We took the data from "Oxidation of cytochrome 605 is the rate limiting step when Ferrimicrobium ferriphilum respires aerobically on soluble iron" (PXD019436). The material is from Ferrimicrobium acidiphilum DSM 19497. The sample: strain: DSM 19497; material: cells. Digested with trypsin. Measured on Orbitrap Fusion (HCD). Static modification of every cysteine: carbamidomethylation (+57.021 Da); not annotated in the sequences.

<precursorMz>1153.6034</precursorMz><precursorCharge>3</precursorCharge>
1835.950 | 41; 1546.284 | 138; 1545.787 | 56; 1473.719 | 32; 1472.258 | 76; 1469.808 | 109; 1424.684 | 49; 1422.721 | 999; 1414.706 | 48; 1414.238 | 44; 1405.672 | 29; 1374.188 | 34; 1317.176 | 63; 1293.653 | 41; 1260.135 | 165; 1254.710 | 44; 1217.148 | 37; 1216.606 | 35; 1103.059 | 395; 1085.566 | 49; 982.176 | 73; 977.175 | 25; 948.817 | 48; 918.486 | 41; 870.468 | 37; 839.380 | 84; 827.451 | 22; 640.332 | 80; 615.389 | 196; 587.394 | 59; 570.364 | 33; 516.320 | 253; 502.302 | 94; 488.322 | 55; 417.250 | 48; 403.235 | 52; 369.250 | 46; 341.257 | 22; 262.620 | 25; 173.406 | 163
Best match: VGVIFVPDISQVPEGSPIMLSAHGSAPEVVEAAR - 0.90
Elemental formula: C154H248N40O48S
Calculated monoisotopic mass: 3457.7915 Da
Share of listed intensity explained: 72%
Bonds covered: 10 of 33
From protein: 4-hydroxy-3-methylbut-2-enyl diphosphate reductase (ispH, A0A0D8FRX4)
Protein's organism: Ferrimicrobium acidiphilum
Precursor neutral mass: 3457.788 Da
Order taken from the database: V1-I4, D8-I9, Q11-V12, P13-S21, A22-H23, G24-A26, P27-R34
Annotation: a4 341.26 | b4 369.25 | internal-GVIF 417.25 | a5 488.32 | b5 516.32 | a6 587.39 | b6 615.39 | internal-PDISQV 640.33 | y8 870.47 | y11 1085.57 | y22++ 1103.06 | y24++ 1216.61 | b12 1254.71 | y25++ 1260.14 | y13 1293.65 | y27++ 1374.19 | y28++ 1422.72 | y29++ 1472.26 | y30++ 1545.79 | y30++ 13C 1546.28